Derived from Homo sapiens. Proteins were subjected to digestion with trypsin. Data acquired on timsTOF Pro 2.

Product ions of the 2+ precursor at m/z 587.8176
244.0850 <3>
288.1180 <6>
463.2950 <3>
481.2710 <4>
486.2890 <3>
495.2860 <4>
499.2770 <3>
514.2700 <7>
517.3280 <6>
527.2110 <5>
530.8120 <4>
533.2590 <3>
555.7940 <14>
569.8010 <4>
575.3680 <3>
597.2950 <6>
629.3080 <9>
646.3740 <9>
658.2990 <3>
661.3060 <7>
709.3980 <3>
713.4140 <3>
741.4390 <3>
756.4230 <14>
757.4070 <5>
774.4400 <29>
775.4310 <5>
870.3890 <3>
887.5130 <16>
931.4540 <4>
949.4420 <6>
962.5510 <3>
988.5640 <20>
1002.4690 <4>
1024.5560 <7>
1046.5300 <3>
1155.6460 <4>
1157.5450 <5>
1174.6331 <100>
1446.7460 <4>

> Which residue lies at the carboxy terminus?
The residue is lysine (K).

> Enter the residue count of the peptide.
Number of residues: 10.

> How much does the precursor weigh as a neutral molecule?
A neutral mass of 1173.621 Da follows from (m/z − 1.00728) × 2.

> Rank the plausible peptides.
DATIQELKEK
Conf.: 0.99

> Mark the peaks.
288.1180 is b3 | 517.3280 is y4 | 646.3740 is y5 | 658.2990 is b6 | 756.4230 is y6-H2O | 757.4070 is y6-NH3 | 774.4400 is y6 | 887.5130 is y7 | 988.5640 is y8 | 1174.6331 is parent

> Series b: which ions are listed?
b3 and b6.

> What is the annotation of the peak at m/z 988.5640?
m/z 988.5640 is y8: the last 8 residues (TIQELKEK), charge 1+.

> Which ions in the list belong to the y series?
y4, y5, y6, y7 and y8.